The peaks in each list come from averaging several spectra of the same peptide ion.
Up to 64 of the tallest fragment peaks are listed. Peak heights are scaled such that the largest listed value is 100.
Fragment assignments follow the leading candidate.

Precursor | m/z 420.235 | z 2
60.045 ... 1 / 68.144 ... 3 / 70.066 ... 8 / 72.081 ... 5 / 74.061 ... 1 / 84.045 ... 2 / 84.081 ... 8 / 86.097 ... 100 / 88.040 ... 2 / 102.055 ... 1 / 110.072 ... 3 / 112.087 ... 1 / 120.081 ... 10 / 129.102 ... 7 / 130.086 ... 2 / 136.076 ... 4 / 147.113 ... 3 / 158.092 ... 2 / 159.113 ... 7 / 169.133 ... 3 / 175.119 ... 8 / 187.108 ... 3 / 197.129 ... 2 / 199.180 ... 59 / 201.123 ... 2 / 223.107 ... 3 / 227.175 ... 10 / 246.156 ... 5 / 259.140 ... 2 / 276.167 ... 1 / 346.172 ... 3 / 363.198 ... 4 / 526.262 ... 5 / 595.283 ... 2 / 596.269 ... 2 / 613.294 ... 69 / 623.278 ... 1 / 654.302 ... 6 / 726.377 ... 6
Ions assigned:
mz,ion
175.12,y1 +R
276.17,y2 +T
363.20,y3 +S
526.26,y4 +Y
613.29,y5 +S
726.38,y6 +I
227.18,b2 +LI
158.09,y1-NH3
259.14,y2-NH3
346.17,y3-NH3
595.28,y5-H2O
596.27,y5-NH3
199.18,a2
201.12,internal-IS
60.05,imm S
74.06,imm T
86.10,imm L/I
112.09,imm R-NH3
136.08,imm Y
Best match: LISYSTR [0.99]
Mods: none
Molecular formula: C37H62N10O12
Theoretical neutral mass: 838.4549 Da
Bonds covered: 6 of 6
Protein: UPF0227 protein YcfP (ycfP, P0A8E1)
Protein positions: 31-37
Taxon: Escherichia coli
Order not fixed by the main ion series: none

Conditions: Sample source (organism): Escherichia coli. The spectra were recorded with HCD fragmentation.